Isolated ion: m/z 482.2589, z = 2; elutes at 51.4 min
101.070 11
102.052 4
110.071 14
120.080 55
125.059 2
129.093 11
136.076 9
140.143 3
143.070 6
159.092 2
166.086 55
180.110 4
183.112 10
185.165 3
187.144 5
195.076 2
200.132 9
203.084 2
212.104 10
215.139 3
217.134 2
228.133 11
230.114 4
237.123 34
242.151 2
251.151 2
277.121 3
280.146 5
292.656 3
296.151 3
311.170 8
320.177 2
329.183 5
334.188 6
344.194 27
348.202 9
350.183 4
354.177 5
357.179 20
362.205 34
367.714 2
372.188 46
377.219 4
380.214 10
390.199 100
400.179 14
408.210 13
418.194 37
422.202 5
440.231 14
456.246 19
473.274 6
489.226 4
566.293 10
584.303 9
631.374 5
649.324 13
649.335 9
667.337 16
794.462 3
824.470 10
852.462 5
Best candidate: QVEVQTIF [95%]
Mods: none | Elemental formula: C44H70N10O14 | Cleavages seen: 5 of 7 | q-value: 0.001 | Observed mass: 962.503 Da | Specificity: one end was not made by the enzyme
Explained peaks: 101.070 -> a1; 120.080 -> imm F; 166.086 -> y1; 228.133 -> b2; 329.183 -> a3; 357.179 -> b3; 362.205 -> y3-H2O; 380.214 -> y3; 456.246 -> b4; 566.293 -> b5-H2O; 584.303 -> b5; 667.337 -> b6-H2O

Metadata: Proteolysis was carried out with trypsin.